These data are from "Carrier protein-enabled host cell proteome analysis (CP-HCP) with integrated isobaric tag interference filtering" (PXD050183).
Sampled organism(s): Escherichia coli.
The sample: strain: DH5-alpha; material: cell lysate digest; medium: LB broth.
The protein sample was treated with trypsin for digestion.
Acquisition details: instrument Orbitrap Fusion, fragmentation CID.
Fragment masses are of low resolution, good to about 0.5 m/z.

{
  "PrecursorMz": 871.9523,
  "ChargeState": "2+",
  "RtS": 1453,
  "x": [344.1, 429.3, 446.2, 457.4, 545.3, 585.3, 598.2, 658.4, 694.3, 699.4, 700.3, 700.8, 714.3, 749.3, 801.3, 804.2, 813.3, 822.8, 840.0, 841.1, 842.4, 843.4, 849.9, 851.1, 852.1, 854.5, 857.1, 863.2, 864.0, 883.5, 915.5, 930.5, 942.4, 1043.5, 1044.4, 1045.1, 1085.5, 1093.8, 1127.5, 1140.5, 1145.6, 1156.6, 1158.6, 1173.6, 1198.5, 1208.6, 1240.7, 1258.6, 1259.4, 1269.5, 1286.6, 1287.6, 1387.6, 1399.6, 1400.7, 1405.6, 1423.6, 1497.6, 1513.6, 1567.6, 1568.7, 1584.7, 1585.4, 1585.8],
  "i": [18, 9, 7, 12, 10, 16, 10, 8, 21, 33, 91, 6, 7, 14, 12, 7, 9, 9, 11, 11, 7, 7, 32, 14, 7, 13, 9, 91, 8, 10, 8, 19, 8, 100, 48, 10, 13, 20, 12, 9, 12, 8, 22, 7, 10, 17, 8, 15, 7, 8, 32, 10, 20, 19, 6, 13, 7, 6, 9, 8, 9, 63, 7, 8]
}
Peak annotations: y4 = 598.2, y5 = 699.4, y7 = 942.4, y8 = 1043.5, y9 = 1158.6, y10 = 1286.6, y11 = 1399.6, y11++ = 700.8, b1 = 344.1, b3 = 585.3, b4 = 700.3, b5 = 801.3, b6 = 915.5, b8 = 1145.6, b9 = 1258.6, b10 = 1405.6, b11 = 1568.7, y9-H2O = 1140.5, y10-NH3 = 1269.5, b8-H2O = 1127.5, b9-H2O = 1240.7, b10-H2O = 1387.6, a2 = 429.3, precursor-H2O++ = 863.2, b9 isotope = 1259.4, y10 isotope = 1287.6, y11 isotope = 1400.7
Proposed peptides:
  [TMT6plex]-NIQDTNETLFYR 0.99
Error: +3.6 ppm
Intensity explained: 55%
Backbone bonds with an ion: 11 of 11
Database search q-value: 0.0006
Source protein: NAD-dependent malic enzyme (maeA, Q8XAS9)
Location: 79-90
Taxon: Escherichia coli
Observed mass: 1741.890 Da